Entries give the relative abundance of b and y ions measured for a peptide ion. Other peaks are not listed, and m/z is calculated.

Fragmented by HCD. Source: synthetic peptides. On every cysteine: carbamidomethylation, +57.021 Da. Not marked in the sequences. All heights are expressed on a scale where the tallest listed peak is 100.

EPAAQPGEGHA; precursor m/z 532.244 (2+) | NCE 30
(227.114 3) (y2)
(284.135 8) (y3)
(348.159 1) (y7^2+)
(369.177 1) (b4)
(413.178 3) (y4)
(467.723 6) (y10^2+)
(470.199 7) (y5)
(497.235 2) (b5)
(567.252 100) (y6)
(695.311 3) (y7)
(766.348 5) (y8)
(837.385 6) (y9)

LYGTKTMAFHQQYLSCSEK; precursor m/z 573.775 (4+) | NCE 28
(147.113 7) (y1)
(276.155 2) (y2)
(277.155 14) (b2)
(305.629 2) (y5^2+)
(363.187 5) (y3)
(469.568 2) (b12^3+)
(523.218 7) (y4)
(571.761 2) (y9^2+)
(575.789 2) (b10^2+)
(610.250 38) (y5)
(619.959 7) (y15^3+)
(639.819 4) (b11^2+)
(640.290 12) (y10^2+)
(653.641 3) (y16^3+)
(672.649 69) (y17^3+)
(672.982 100) (b17^3+)
(703.848 21) (b12^2+)
(713.825 4) (y11^2+)
(715.996 2) (b18^3+)
(723.334 16) (y6)
(727.003 68) (y18^3+)
(749.343 8) (y12^2+)
(785.380 12) (b13^2+)
(814.863 13) (y13^2+)
(865.387 23) (y14^2+)
(886.398 11) (y7)
(929.435 4) (y15^2+)
(1014.456 7) (y8)
(1142.515 5) (y9)

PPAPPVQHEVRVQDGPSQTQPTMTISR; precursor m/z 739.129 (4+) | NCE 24
(403.215 24) (y7^2+)
(476.283 4) (y4)
(477.246 2) (b9^2+)
(597.976 8) (b17^3+)
(607.323 6) (y5)
(634.655 16) (y17^3+)
(640.662 16) (b18^3+)
(674.345 29) (b19^3+)
(702.351 2) (y13^2+)
(708.371 8) (y6)
(717.031 18) (b20^3+)
(718.394 4) (b13^2+)
(775.907 8) (b14^2+)
(804.418 8) (b15^2+)
(805.424 100) (y7)
(896.460 12) (b17^2+)
(933.482 8) (y8)
(953.484 2) (b9)
(960.490 16) (b18^2+)
(1011.014 8) (b19^2+)
(1034.530 6) (y9)
(1075.043 14) (b20^2+)

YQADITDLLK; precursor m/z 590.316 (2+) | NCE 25
(147.113 4) (y1)
(260.197 2) (y2)
(292.129 53) (b2)
(363.166 8) (b3)
(373.281 3) (y3)
(478.193 3) (b4)
(488.308 3) (y4)
(508.785 7) (y9^2+)
(589.356 10) (y5)
(591.277 2) (b5)
(702.440 7) (y6)
(807.352 1) (b7)
(817.467 19) (y7)
(888.504 100) (y8)
(1016.562 4) (y9)

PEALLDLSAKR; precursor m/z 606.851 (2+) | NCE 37
(175.119 40) (y1)
(227.103 86) (b2)
(298.140 100) (b3)
(303.214 4) (y2)
(374.251 5) (y3)
(401.743 3) (y7^2+)
(411.224 21) (b4)
(461.283 18) (y4)
(493.803 2) (y9^2+)
(524.308 2) (b5)
(558.325 2) (y10^2+)
(574.367 71) (y5)
(639.335 4) (b6)
(689.394 62) (y6)
(802.478 72) (y7)
(915.562 41) (y8)
(986.599 72) (y9)
(1115.642 34) (y10)

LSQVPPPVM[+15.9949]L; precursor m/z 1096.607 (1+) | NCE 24
(525.303 2) (b5)
(572.311 3) (y5)
(669.364 100) (y6)
(768.432 2) (y7)
(818.477 2) (b8)
(965.512 2) (b9)

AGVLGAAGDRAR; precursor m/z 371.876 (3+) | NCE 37
(129.066 38) (b2)
(175.119 30) (y1)
(201.632 49) (y3^2+)
(228.134 20) (b3)
(246.156 20) (y2)
(259.146 1) (y4^2+)
(287.656 5) (y5^2+)
(323.175 16) (y6^2+)
(358.694 18) (y7^2+)
(387.204 100) (y8^2+)
(402.257 13) (y3)
(434.735 3) (b10^2+)
(443.746 65) (y9^2+)
(493.281 4) (y10^2+)
(521.791 8) (y11^2+)
(574.306 5) (y5)
(645.343 6) (y6)
(773.401 8) (y8)
(868.464 1) (b10)

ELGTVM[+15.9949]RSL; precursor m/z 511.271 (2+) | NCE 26
(132.102 20) (y1)
(219.134 9) (y2)
(243.134 23) (b2)
(300.155 2) (b3)
(311.173 12) (y5^2+)
(361.697 10) (y6^2+)
(375.235 19) (y3)
(390.208 14) (y7^2+)
(401.203 4) (b4)
(445.724 3) (b8^2+)
(446.750 7) (y8^2+)
(522.270 73) (y4)
(621.339 54) (y5)
(722.387 14) (y6)
(779.408 100) (y7)
(890.440 9) (b8)

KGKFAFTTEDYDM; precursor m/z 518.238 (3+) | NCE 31
(150.058 100) (y1)
(186.124 3) (b2)
(265.085 32) (y2)
(314.219 5) (b3)
(340.200 1) (b6^2+)
(441.248 4) (b8^2+)
(461.287 3) (b4)
(505.769 7) (b9^2+)
(532.324 7) (b5)
(563.282 79) (b10^2+)
(644.814 7) (b11^2+)
(679.393 14) (b6)
(702.328 29) (b12^2+)
(780.440 10) (b7)
(881.488 6) (b8)
(1010.531 6) (b9)
(1125.557 16) (b10)

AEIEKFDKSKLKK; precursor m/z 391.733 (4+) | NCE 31
(147.113 86) (y1)
(201.087 54) (b2)
(275.208 21) (y2)
(302.213 12) (y5^2+)
(366.261 33) (y6^2+)
(388.292 15) (y3)
(417.587 6) (y10^3+)
(423.774 19) (y7^2+)
(455.282 76) (y11^3+)
(497.308 49) (y8^2+)
(498.296 12) (y12^3+)
(516.387 9) (y4)
(561.356 83) (y9^2+)
(603.419 36) (y5)
(625.877 100) (y10^2+)
(731.514 14) (y6)
(993.609 21) (y8)

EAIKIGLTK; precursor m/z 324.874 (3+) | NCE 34
(147.113 49) (y1)
(181.126 2) (y3^2+)
(201.087 2) (b2)
(248.160 100) (y2)
(330.226 14) (y6^2+)
(361.245 16) (y3)
(386.768 5) (y7^2+)
(418.266 74) (y4)
(531.350 50) (y5)
(659.445 22) (y6)

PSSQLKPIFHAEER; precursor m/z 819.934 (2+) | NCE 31
(175.119 5) (y1)
(185.092 4) (b2)
(272.124 3) (b3)
(304.162 7) (y2)
(400.183 21) (b4)
(433.204 1) (y3)
(499.756 2) (y8^2+)
(504.241 3) (y4)
(513.267 20) (b5)
(563.804 2) (y9^2+)
(684.375 1) (y11^2+)
(727.891 7) (y12^2+)
(771.407 7) (y13^2+)
(788.369 7) (y6)
(851.499 2) (b8)
(901.453 3) (y7)
(998.505 100) (y8)
(1126.600 20) (y9)
(1135.626 2) (b10)
(1239.684 9) (y10)
(1335.706 2) (b12)
(1464.748 1) (b13)